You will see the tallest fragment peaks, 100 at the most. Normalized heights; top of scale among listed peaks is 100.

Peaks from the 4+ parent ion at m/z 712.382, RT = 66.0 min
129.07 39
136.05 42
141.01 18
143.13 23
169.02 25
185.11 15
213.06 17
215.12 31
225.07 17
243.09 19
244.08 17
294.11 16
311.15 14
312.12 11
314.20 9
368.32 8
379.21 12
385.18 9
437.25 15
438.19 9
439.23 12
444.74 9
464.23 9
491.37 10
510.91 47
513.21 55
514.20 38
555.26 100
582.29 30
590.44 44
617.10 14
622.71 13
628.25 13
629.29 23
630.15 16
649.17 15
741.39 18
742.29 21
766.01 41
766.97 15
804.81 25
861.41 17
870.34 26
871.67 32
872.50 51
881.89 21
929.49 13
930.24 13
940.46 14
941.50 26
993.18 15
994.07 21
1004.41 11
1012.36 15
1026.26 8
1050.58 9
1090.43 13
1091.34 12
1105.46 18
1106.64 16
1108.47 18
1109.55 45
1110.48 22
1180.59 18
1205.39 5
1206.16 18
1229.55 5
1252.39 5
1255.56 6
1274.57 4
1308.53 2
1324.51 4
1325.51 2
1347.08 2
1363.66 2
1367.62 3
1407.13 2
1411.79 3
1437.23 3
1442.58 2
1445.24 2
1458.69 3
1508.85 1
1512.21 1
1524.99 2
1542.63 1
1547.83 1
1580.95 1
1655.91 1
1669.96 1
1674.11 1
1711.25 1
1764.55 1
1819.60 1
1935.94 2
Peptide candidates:
1. IVSHPTLLQDPDVREFLEKDELPR, probability 0.50
2. IVSHPTLIQDPDVREFLEKDELPR, probability 0.50
Measured neutral mass: 2845.499 Da
Peak annotations for the first candidate: 385.18 y3, 629.29 y5, 379.21 y6^2+, 766.01 y12^2+, 510.91 y12^3+, 871.67 y14^2+, 929.49 y15^2+, 1205.39 y20^2+, 1274.57 y21^2+, 1367.62 y23^2+, 213.06 b2, 437.25 b4, 861.41 b8, 1109.55 b19^2+, 368.32 y3-NH3, 1308.53 y22-H2O^2+, 185.11 a2

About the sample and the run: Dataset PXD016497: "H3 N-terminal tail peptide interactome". The sample is from Xenopus laevis. Enzyme: trypsin. MS/MS on Orbitrap Fusion, fragmentation by HCD. Fragment masses are of low resolution, good to about 0.5 m/z.